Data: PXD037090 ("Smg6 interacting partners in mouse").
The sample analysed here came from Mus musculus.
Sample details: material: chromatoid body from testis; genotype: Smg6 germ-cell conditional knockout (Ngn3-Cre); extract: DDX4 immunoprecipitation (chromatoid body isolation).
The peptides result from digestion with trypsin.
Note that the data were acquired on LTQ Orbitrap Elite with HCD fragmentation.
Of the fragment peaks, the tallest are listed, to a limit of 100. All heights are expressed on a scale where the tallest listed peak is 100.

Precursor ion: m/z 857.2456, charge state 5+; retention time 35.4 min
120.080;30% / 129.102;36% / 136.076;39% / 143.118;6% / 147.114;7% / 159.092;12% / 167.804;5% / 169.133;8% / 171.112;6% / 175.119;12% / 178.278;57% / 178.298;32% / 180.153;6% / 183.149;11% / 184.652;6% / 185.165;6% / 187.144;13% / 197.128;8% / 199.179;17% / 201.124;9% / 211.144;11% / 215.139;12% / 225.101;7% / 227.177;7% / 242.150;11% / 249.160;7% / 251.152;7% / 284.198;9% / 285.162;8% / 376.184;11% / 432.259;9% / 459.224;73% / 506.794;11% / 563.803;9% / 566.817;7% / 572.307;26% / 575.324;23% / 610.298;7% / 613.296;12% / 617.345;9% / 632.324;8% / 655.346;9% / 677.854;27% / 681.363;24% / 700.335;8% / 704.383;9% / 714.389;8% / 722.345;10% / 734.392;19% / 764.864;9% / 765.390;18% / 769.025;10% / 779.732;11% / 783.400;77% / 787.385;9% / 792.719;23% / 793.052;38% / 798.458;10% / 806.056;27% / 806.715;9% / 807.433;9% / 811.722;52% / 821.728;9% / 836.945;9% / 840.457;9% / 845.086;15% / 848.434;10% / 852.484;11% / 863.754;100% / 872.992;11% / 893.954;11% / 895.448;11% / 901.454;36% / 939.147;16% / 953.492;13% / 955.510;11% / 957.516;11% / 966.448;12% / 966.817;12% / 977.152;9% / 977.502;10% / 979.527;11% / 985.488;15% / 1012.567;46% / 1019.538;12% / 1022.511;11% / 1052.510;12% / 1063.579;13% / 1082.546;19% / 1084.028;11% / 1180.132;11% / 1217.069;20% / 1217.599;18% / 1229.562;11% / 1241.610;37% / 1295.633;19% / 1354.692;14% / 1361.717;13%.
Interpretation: QALQGDAVPVFDLLILGVGPDGHTC(cam)SLFPDHPLLQEREK
Chance of being right: 90%
Chemical formula: C192H301N51O58S
Calculated monoisotopic mass: 4281.1892 Da
Intensity explained: 49%
Bond coverage: 17 of 38
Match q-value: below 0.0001
Protein's organism: Mus musculus
Measured neutral mass: 4281.192 Da
Peak assignments: 120.08 (imm. F), 129.10 (y1-H2O), 147.11 (y1), 284.20 (internal ILG), 376.18 (internal FDL), 432.26 (y3), 459.22 (internal PVFD), 506.79 (y8++), 566.82 (y9-NH3++), 572.31 (internal PVFDL), 575.32 (y9++), 613.30 (b6), 681.36 (y11++), 765.39 (b8-H2O), 783.40 (b8), 792.72 (y20+++), 793.05 (y20+++ isotope), 811.72 (y21+++), 863.75 (y23+++), 901.45 (y24+++), 939.15 (y25+++), 979.53 (b10), 985.49 (y16++), 1012.57 (y8), 1082.55 (y18++), 1217.07 (y21++), 1241.61 (b12), 1354.69 (b13), 1361.72 (y11)